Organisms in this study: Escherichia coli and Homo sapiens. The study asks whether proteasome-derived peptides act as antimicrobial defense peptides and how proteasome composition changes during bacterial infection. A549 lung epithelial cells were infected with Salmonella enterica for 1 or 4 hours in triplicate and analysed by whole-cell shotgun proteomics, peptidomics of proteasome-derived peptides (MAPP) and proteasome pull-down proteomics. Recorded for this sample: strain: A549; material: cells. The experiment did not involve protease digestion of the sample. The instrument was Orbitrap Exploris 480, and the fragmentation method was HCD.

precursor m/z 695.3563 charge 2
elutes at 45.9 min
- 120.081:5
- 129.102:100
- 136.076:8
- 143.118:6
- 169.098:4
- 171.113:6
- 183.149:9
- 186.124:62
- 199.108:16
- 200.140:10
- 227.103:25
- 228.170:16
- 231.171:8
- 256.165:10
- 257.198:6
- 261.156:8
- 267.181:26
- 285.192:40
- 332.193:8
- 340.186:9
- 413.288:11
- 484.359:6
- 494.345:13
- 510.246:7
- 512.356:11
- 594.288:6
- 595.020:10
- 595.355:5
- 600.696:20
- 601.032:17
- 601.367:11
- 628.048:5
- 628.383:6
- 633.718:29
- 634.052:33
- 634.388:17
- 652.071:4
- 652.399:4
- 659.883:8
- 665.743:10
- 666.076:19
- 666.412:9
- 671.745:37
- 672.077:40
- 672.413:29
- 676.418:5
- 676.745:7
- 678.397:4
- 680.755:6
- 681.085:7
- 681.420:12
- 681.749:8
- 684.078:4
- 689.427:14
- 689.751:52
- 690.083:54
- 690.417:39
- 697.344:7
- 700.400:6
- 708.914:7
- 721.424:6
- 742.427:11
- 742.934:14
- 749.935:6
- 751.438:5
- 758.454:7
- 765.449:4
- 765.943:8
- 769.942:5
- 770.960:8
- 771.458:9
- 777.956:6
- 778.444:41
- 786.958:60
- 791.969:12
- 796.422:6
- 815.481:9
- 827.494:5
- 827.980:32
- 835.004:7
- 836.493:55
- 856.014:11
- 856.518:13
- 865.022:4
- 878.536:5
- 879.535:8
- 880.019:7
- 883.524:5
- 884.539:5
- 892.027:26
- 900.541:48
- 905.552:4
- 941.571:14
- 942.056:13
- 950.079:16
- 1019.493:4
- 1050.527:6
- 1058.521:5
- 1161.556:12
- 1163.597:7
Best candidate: PELTQQVFDAKN
Estimated probability: 90%
Modifications: none; Molecular formula: C61H96N16O21; Calculated mass: 1388.6936 Da; Mass error: +3.2 ppm; Bond coverage: 6 of 11; Taxon: Homo sapiens; Measured neutral mass: 1388.698 Da
Matched peaks:
120.081: imm F
199.108: a2
227.103: b2
261.156: y2
332.193: y3
340.186: b3
594.288: y5
697.344: b6
796.422: b7
1050.527: y9
1058.521: b9
1163.597: y10